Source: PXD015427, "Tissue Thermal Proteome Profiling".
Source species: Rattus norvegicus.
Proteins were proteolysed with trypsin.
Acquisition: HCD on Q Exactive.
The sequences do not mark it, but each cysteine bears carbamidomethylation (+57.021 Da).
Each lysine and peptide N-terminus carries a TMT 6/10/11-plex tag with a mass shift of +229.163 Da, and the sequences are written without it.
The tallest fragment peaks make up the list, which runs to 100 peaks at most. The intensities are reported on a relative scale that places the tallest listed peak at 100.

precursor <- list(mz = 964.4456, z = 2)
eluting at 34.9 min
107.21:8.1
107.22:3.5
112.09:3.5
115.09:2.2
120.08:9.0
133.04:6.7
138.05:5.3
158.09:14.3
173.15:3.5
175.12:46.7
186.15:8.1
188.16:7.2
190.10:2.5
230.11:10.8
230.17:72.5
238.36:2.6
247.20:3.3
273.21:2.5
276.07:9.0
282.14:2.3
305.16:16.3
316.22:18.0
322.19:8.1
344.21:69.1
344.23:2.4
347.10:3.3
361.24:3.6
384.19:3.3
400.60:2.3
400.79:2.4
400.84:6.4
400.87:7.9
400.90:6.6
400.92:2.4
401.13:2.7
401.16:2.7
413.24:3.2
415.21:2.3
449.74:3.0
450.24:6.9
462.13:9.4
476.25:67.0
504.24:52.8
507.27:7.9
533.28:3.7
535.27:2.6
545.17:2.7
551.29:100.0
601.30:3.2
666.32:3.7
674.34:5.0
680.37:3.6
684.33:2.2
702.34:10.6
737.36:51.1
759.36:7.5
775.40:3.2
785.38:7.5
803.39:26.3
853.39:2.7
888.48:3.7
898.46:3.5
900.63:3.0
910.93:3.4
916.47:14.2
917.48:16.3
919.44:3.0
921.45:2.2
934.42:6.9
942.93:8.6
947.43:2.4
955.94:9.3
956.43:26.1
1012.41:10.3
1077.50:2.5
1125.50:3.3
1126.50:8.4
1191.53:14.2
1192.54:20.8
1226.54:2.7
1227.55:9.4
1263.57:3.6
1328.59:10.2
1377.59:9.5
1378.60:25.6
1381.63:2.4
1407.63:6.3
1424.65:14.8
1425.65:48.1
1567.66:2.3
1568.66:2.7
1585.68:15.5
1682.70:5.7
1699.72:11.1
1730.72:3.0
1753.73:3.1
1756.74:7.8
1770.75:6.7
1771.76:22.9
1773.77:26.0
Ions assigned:
- y1 +R, 175.12
- y2 +F, 322.19
- y3 +Q, 450.24
- y4 +T, 551.29
- y5 +D, 666.32
- y6 +A, 737.36
- y8 +CD, 1012.41
- y9 +I, 1125.50
- y10 +T, 1226.54
- y12 +PT, 1424.65
- b1 +N, 344.21
- b2 +C, 504.24
- b3 +P, 601.30
- b4 +T, 702.34
- b5 +T, 803.39
- b6 +I, 916.47
- b8 +CD, 1191.53
- b10 +AD, 1377.59
- y1-NH3, 158.09
- y2-NH3, 305.16
- y4-H2O, 533.28
- y12-NH3, 1407.63
- y13-NH3, 1567.66
- b4-H2O, 684.33
- b5-H2O, 785.38
- b6-H2O, 898.46
- a1, 316.22
- a2, 476.25
- a4, 674.34
- a5, 775.40
- a6, 888.48
- internal-TQ, 230.11
- internal-CD, 276.07
- internal-CDA, 347.10
- internal-PTTI, 413.24
- internal-CDAD, 462.13
- Imm-R-NH3, 112.09
- Imm-F, 120.08
- Imm-C(cam), 133.04
- cleaved tag, 230.17
- b6 13C, 917.48
- b8 13C, 1192.54
- y13-NH3 13C, 1568.66
Sequences that fit:
1. NCPTTICDADTQFR, high
Calculated monoisotopic mass: 1926.8767 Da
Precursor error: -0.0 ppm
Matched intensity: 66%
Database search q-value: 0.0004
Organism: Rattus norvegicus
Precursor neutral mass: 1926.877 Da
Residues the ladder does not order: C7-D8